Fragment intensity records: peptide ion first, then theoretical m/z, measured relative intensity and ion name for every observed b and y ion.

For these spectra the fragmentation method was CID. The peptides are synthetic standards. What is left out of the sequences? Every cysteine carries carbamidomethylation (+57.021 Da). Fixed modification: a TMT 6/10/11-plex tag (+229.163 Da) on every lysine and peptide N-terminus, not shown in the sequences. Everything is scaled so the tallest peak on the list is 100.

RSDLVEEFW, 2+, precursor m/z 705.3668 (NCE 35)
205.097 2 y1
351.211 3 b4^2
352.166 10 y2
386.271 5 b1
400.745 6 b5^2
465.266 28 b6^2
473.303 3 b2
481.208 1 y3
529.788 84 b7^2
588.330 31 b3
603.322 100 b8^2
610.251 4 y4
800.483 8 b5
822.403 3 y6
929.525 10 b6
1058.568 20 b7
1205.636 10 b8

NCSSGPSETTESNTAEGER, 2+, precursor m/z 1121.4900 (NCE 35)
344.213 11 b1
361.183 31 y3
490.226 8 y4
504.244 23 b2
561.263 13 y5
591.276 28 b3
662.310 14 y6
678.308 42 b4
705.803 2 y13^2
735.329 41 b5
776.353 17 y7
832.382 9 b6
863.385 100 y8
919.414 19 b7
949.887 2 y18^2
992.428 21 y9
1048.457 73 b8
1093.476 34 y10
1149.504 22 b9
1194.523 73 y11
1250.552 17 b10
1323.566 17 y12
1379.595 64 b11
1410.598 6 y13
1466.627 15 b12
1507.651 43 y14
1564.672 55 y15
1580.670 18 b13
1651.704 26 y16
1681.717 6 b14
1738.736 21 y17
1752.754 8 b15
1881.797 42 b16
1898.767 16 y18
1938.818 3 b17

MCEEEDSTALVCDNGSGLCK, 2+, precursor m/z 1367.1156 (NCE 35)
521.241 2 b2
536.306 9 y2
649.390 4 y3
650.284 11 b3
706.412 9 y4
779.327 15 b4
793.444 7 y5
850.465 16 y6
908.369 17 b5
913.435 1 y15^2
964.508 77 y7
977.956 2 y16^2
1023.396 100 b6
1079.535 15 y8
1106.999 2 y18^2
1110.428 11 b7
1187.014 1 y19^2
1211.476 16 b8
1239.566 64 y9
1282.513 34 b9
1338.634 45 y10
1395.597 40 b10
1451.718 23 y11
1494.665 45 b11
1522.755 17 y12
1623.803 7 y13
1654.696 6 b12
1710.835 61 y14
1769.723 52 b13
1825.862 10 y15
1883.766 6 b14
1940.787 3 b15
1954.905 6 y16